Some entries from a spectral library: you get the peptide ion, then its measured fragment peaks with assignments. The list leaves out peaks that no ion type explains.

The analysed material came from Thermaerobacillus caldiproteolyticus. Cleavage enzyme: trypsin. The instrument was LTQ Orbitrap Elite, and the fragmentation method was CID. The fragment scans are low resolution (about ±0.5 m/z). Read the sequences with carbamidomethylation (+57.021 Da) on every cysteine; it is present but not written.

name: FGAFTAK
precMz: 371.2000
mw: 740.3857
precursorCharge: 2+
mass: [129.2, 147.2, 177.1, 205.1, 218.3, 276.1, 319.2, 362.2, 448.3, 466.3, 467.3, 537.3, 538.3, 594.3]
ab: [53, 48, 137, 577, 31, 202, 110, 121, 27, 393, 94, 910, 275, 999]
label: ["y1-H2O", "y1", "a2", "b2", "y2", "b3", "y3", "precursor-H2O 2+", "y4-H2O", "y4", "y4 isotope", "y5", "y5 isotope", "y6"]
Conf.: firm

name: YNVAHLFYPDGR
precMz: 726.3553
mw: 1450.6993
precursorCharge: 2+
mass: [232.1, 261.1, 278.1, 377.3, 444.3, 445.2, 502.8, 557.3, 567.4, 585.4, 586.3, 588.0, 607.4, 608.4, 645.2, 681.4, 698.4, 699.4, 717.6, 754.4, 755.4, 817.5, 845.5, 846.5, 867.5, 868.5, 991.5, 1004.6, 1005.6, 1008.6, 1009.6, 1075.6, 1076.6, 1174.8, 1175.7, 1220.7, 1221.7]
ab: [442, 63, 250, 103, 407, 82, 173, 181, 86, 337, 63, 200, 631, 135, 139, 58, 674, 225, 287, 999, 364, 61, 369, 144, 763, 370, 68, 747, 328, 550, 257, 320, 150, 90, 65, 538, 374]
label: ["y2", "b2-NH3", "b2", "b3", "y4", "y4 isotope", "y8 2+", "a5", "b5-H2O", "b5", "b5 isotope", "y10 2+", "y5", "y5 isotope", "y11 2+", "b6-NH3", "b6", "b6 isotope", "precursor-H2O 2+", "y6", "y6 isotope", "a7", "b7", "b7 isotope", "y7", "y7 isotope", "b8-NH3", "y8", "y8 isotope", "b8", "b8 isotope", "y9", "y9 isotope", "y10", "y10 isotope", "b10", "b10 isotope"]
Conf.: firm